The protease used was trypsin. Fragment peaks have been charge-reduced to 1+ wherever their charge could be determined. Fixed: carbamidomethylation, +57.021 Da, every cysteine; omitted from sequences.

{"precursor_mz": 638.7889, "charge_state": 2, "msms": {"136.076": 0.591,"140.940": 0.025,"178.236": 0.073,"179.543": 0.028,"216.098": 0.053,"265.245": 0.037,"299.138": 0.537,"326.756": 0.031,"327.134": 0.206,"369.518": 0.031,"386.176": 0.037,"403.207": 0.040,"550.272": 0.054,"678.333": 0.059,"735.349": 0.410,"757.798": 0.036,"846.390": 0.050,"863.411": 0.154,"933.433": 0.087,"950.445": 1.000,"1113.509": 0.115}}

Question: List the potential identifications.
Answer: YYSQGQFNNR
Posterior probability: 0.99

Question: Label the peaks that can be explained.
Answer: y_8 (950.445); imm. Y (136.076); a_2 (299.138); y_6 (735.349); b_2 (327.134); y_7 (863.411); y_9 (1113.509); y_5 (678.333); y_4 (550.272); internal SQ (216.098); y_7-NH3 (846.390); y_3 (403.207)

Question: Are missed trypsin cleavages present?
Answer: There are none.